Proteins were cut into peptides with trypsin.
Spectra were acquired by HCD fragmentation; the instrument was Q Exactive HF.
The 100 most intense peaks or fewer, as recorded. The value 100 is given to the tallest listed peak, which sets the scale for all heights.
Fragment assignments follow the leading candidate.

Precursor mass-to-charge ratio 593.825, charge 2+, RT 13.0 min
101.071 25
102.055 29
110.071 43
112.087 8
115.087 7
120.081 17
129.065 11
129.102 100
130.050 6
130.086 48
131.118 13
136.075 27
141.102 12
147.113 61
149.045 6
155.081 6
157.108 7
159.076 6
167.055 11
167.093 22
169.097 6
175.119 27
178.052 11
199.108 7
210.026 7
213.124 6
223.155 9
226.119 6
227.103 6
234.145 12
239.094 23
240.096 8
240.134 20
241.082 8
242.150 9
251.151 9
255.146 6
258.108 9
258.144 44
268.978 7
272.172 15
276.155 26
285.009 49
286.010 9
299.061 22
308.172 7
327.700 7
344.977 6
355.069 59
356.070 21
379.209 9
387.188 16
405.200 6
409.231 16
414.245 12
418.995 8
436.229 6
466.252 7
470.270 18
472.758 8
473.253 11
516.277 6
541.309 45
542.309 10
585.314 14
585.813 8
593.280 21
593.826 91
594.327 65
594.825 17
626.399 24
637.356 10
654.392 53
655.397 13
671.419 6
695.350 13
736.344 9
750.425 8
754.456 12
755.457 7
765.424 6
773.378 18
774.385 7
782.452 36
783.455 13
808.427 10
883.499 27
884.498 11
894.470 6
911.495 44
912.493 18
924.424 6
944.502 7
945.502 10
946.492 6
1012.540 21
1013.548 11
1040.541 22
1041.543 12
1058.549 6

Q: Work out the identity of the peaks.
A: y_1 147.11, y_2 276.16, y_3 405.20, b_4 470.27, b_5 541.31, b_6 654.39, b_6++ 327.70, b_7 782.45, b_8 911.50, b_9 1040.54, y_1-H2O 129.10, y_1-NH3 130.09, y_2-H2O 258.14, y_3-H2O 387.19, b_7-NH3 765.42, b_8-NH3 894.47, a_6 626.40, a_7 754.46, a_8 883.50, a_9 1012.54, precursor-NH3++ 585.31, precursor++ 593.83, imm. Q 101.07, imm. E 102.06, imm. R-NH3 112.09, b_5 iso1 542.31, precursor-NH3++ iso1 585.81, precursor++ iso1 594.33, precursor++ iso2 594.83, b_6 iso1 655.40, a_7 iso1 755.46, b_7 iso1 783.46, a_8 iso1 884.50, b_8 iso1 912.49, a_9 iso1 1013.55, b_9 iso1 1041.54

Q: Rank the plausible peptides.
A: RALEALQEEK
How sure: secure